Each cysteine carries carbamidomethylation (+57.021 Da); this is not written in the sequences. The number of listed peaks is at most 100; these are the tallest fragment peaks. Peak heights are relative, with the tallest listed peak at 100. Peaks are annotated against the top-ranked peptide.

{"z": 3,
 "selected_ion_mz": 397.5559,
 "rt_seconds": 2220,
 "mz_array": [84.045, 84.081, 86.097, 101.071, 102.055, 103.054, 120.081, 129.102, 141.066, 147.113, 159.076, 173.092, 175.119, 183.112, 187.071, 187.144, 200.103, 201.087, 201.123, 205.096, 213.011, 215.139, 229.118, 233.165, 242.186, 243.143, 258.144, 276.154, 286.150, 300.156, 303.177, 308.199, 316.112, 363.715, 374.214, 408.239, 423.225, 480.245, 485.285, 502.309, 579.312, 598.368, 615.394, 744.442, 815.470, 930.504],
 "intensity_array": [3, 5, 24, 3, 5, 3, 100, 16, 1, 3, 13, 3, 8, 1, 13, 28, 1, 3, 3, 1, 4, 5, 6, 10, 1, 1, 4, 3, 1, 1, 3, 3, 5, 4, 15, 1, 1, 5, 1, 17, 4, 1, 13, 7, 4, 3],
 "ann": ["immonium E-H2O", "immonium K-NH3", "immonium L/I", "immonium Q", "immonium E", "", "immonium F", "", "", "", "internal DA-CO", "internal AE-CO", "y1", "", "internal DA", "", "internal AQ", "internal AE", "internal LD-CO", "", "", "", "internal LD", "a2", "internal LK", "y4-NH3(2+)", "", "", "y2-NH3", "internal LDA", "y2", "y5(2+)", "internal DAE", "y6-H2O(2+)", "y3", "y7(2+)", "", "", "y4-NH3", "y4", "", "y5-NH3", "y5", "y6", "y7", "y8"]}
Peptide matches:
1. FLDAELKAQR (secure)
Modifications: none; Error: +0.3 ppm; Bonds covered: 8 of 9; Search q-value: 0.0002; Precursor neutral mass: 1189.646 Da; Order not fixed by the main ion series: F1-L2

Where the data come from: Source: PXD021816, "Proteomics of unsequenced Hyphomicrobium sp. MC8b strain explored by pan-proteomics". Material from Hyphomicrobium sp. MC8b was analysed. The proteins had been digested by trypsin. Instrument: Q Exactive HF.